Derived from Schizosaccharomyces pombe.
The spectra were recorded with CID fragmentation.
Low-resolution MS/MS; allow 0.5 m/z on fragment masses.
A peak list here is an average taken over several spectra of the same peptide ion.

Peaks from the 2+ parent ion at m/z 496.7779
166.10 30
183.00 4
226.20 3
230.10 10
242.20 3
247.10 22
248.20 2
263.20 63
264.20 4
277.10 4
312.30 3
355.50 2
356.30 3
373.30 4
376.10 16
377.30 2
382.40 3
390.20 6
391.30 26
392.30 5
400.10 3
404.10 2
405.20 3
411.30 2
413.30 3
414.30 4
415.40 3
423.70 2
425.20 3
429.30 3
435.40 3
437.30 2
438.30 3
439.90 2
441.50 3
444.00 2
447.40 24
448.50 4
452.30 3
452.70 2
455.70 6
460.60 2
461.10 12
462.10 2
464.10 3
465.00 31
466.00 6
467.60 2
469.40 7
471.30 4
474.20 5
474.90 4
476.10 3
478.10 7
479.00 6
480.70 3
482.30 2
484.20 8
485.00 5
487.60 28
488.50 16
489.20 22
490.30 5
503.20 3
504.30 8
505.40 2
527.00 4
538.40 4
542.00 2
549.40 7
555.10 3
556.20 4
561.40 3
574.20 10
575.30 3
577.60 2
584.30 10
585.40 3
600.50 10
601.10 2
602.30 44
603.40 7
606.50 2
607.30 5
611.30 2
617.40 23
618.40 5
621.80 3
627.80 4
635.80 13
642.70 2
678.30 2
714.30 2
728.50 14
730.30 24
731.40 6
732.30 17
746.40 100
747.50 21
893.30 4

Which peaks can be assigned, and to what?
- 166.10: y1
- 230.10: b2-NH3
- 247.10: b2
- 263.20: y2
- 376.10: b3
- 377.30: b3 13C
- 391.30: y3
- 392.30: y3 13C
- 447.40: y7^2
- 471.30: b4-H2O
- 487.60: prec-H2O^2
- 489.20: b4
- 490.30: b4 13C
- 504.30: y4
- 505.40: y4 13C
- 584.30: b5-H2O
- 585.40: b5-H2O 13C
- 602.30: b5
- 603.40: b5 13C
- 617.40: y5
- 618.40: y5 13C
- 728.50: y6-H2O
- 730.30: b6
- 731.40: b6 13C
- 746.40: y6
- 747.50: y6 13C

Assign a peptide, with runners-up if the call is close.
{"VM[+15.9949]EILKPF": 0.99}

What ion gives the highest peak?
Peak at m/z 746.40, assigned y6: the last 6 residues (EILKPF), charge 1+.

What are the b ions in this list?
b2, b3, b4, b5 and b6.

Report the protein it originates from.
Uncharacterized mitochondrial carrier C19G12.05 (SPAC19G12.05, O13844), residues 284 to 291.

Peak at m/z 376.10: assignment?
At m/z 376.10 the ion is b3, which denotes the first 3 residues (VME), charge 1+.